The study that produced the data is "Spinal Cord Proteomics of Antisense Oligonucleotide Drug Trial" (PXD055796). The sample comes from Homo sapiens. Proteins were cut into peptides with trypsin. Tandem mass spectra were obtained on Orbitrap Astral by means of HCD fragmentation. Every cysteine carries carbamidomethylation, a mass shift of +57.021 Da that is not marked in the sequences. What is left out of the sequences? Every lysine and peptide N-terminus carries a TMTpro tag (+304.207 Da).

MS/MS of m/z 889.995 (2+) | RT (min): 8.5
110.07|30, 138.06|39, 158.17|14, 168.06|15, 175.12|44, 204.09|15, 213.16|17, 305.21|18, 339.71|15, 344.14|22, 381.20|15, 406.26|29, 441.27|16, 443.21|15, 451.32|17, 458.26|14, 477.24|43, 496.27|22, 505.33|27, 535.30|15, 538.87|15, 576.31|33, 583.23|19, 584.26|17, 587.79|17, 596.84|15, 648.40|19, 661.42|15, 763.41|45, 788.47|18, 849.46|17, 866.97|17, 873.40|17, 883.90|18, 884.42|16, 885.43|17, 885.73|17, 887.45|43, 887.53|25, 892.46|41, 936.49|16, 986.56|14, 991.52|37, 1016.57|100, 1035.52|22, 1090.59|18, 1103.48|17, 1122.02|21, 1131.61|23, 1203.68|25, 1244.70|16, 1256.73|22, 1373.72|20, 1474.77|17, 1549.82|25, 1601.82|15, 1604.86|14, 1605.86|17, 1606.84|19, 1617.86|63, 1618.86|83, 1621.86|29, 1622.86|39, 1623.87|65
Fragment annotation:
175.12,y(1) +R
477.24,y(5)
576.31,y(6) +V
788.47,y(8) +VL
887.53,y(9) +V
1016.57,y(10) +E
1131.61,y(11) +D
1244.70,y(12) +I
1373.72,y(13) +E
406.26,b(1) +T
535.30,b(2) +E
648.40,b(3) +I
763.41,b(4) +D
892.46,b(5) +E
991.52,b(6) +V
1090.59,b(7) +V
1203.68,b(8) +L
1604.86,b(13)
344.14,DEV internal
441.27,EVVL internal
443.21,DEVV internal
305.21,cleaved tag
1605.86,b(13) isotope
Best match: TEIDEVVLVGGSTR
How sure: 99%
Mods: only the fixed ones; Molecular formula: C70[13C]7H132N18[15N]2O27; Calculated mass: 1777.9746 Da; Matched intensity: 40%; Bond coverage: 10 of 13; Protein's organism: Homo sapiens; Precursor neutral mass: 1777.975 Da